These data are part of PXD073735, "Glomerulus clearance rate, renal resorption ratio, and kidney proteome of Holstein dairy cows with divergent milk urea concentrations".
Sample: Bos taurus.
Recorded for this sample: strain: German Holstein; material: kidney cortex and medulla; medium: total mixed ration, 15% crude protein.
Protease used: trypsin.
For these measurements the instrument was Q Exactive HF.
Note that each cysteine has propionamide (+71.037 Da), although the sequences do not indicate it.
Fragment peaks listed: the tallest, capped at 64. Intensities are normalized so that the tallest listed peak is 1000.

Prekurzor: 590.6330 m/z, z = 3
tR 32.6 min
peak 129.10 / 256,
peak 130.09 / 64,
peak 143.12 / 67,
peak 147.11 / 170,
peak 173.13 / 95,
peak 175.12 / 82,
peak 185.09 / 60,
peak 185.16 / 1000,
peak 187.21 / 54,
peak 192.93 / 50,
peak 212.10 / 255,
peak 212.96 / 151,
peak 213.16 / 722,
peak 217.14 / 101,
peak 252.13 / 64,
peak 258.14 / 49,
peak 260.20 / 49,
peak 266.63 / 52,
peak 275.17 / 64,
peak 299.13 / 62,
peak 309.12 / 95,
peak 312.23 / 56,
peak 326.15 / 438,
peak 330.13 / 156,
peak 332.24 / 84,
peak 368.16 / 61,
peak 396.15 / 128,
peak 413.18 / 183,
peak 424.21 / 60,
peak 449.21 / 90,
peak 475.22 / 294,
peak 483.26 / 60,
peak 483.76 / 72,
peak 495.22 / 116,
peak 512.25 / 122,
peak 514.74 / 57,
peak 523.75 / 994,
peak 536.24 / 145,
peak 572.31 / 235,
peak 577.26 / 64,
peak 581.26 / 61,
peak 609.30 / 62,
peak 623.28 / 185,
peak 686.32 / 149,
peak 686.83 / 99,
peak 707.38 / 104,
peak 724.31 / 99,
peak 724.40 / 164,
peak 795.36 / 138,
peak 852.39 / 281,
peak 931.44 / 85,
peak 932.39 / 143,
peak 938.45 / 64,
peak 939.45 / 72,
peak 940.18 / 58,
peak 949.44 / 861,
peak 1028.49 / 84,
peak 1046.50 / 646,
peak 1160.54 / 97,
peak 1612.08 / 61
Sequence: VLVSPNNPPGATSSCQK, probability 0.99
Modifications: only the fixed ones
Chemical formula: C74H124N22O26S
Share of listed intensity explained: 75%
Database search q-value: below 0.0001
Source protein: General vesicular transport factor p115 (USO1, P41541)
Protein positions: 289-305
Taxon: Bos taurus
Measured neutral mass: 1768.877 Da
Order not fixed by the main ion series: V1-L2, P5-N6, A11-T12
What each peak is: 129.10 y1-H2O; 130.09 y1-NH3; 147.11 y1; 185.09 int SP; 185.16 a2; 212.10 int PN; 213.16 b2; 252.13 int PPG; 258.14 y2-NH3; 275.17 y2; 299.13 int SPN; 312.23 b3; 326.15 int PNN; 413.18 int SPNN; 449.21 y3; 475.22 y9++; 514.74 y10-H2O++; 523.75 y10++; 536.24 y4; 623.28 y5; 686.32 y13++; 707.38 b7-NH3; 724.40 b7; 795.36 y7; 852.39 y8; 931.44 y9-H2O; 949.44 y9; 1028.49 y10-H2O; 1046.50 y10; 1160.54 y11